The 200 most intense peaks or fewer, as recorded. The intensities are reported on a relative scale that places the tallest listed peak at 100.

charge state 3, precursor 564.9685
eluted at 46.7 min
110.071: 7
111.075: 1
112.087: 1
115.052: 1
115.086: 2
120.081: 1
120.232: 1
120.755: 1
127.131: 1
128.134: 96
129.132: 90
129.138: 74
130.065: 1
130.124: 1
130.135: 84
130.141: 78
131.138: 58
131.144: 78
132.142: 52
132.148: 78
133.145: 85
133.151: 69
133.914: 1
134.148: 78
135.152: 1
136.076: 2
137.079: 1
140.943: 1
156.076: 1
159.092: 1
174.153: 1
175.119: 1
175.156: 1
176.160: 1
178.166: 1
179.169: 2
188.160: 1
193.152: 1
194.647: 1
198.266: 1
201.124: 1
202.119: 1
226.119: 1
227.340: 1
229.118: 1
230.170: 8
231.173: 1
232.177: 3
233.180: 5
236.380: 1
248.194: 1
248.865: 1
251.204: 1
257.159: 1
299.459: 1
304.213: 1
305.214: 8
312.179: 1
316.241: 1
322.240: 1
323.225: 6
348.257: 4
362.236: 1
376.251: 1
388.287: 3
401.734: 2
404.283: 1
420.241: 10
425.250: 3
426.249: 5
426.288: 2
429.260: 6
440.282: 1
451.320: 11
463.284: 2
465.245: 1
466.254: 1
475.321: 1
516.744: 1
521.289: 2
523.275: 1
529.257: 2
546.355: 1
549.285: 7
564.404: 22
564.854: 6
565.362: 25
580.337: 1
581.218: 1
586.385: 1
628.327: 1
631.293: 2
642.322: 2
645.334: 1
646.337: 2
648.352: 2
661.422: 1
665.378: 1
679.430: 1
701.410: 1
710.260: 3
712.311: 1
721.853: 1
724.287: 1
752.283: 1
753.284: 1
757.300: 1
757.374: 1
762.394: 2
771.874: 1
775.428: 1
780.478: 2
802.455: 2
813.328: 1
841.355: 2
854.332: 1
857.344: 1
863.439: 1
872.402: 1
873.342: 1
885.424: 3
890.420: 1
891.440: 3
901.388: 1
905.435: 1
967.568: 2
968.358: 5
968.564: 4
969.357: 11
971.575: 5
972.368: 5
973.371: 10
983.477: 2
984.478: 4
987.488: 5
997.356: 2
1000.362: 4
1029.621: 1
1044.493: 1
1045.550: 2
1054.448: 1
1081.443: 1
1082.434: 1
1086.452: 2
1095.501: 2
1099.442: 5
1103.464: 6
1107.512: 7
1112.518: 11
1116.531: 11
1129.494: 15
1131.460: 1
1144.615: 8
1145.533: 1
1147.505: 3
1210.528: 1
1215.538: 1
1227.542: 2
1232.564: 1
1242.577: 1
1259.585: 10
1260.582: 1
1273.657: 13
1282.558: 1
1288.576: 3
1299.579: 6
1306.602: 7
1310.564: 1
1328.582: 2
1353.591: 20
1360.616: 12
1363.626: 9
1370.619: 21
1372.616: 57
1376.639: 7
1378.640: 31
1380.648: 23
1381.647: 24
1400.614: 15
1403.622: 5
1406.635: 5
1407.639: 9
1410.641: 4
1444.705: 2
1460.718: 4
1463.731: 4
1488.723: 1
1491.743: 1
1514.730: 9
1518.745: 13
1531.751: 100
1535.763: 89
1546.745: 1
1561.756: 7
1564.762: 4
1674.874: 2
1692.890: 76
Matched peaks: [(451.320, "y1 +K[TMTpro]"), (701.410, "y3 +D[Cation:Na]L"), (802.455, "y4 +T"), (401.734, "y4++"), (466.254, "y5++ +E"), (1045.550, "y6 +N"), (523.275, "y6++"), (1144.615, "y7 +V"), (1273.657, "y8 +E"), (420.241, "b1 +[TMTpro]-D"), (549.285, "b2 +E"), (648.352, "b3 +V"), (762.394, "b4 +N"), (891.440, "b5 +E"), (1129.494, "b7 +TD[Cation:Na]"), (1242.577, "b8 +L"), (628.327, "y8-H2O++"), (521.289, "a2"), (863.439, "a5"), (1692.890, "parent"), (305.214, "cleaved tag"), (127.131, "reporter ion"), (128.134, "reporter ion"), (129.132, "reporter ion"), (129.138, "reporter ion"), (130.135, "reporter ion"), (130.141, "reporter ion"), (131.138, "reporter ion"), (131.144, "reporter ion"), (132.142, "reporter ion"), (132.148, "reporter ion"), (133.145, "reporter ion"), (133.151, "reporter ion"), (134.148, "reporter ion"), (135.152, "reporter ion")]
Leading candidate: [TMTpro]-DEVNETDLK[TMTpro] + a sodium ion in place of a proton (+21.982 Da) (site open)
Estimated confidence: 0.40
Lower-ranked matches: anything else (0.60)

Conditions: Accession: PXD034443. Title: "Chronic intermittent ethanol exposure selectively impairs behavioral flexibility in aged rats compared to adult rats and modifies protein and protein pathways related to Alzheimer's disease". Taxonomy: Rattus norvegicus. Experimental condition: material: hippocampus; time: aged (70 weeks old at start); tmt mix: ethanol gavage and water gavage rats; fraction: 9. The proteins underwent trypsin digestion. The instrument used was Q Exactive HF.